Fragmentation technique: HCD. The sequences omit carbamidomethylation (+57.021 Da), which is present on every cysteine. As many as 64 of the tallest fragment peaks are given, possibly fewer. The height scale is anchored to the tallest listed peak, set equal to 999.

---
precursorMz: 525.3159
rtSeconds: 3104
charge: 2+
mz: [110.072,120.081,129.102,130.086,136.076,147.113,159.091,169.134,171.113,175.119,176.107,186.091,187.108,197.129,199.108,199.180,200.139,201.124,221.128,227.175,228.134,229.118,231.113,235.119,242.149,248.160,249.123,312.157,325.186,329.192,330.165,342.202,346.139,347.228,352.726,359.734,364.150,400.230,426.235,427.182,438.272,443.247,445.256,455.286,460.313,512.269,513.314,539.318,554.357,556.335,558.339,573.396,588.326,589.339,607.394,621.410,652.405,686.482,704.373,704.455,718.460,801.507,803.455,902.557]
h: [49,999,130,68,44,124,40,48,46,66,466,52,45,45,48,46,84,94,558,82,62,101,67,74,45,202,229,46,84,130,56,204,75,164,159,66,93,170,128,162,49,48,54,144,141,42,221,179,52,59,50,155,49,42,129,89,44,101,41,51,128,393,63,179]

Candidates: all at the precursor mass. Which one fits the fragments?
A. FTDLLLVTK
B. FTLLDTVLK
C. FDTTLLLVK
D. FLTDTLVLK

Option A, FTDLLLVTK.

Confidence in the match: very strong
Annotation:
imm. F	120.081
y_1-H2O	129.102
y_1-NH3	130.086
y_1	147.113
internal LL-CO	199.180
internal VT	201.124
a_2	221.128
internal LL	227.175
internal DL	229.118
b_2-H2O	231.113
y_2	248.160
b_2	249.123
internal TDL-H2O	312.157
internal TDL	330.165
internal DLL	342.202
b_3-H2O	346.139
y_3	347.228
b_3	364.150
internal TDLL	443.247
internal DLLL	455.286
y_4	460.313
y_5	573.396
y_6	686.482
y_7	801.507
y_8	902.557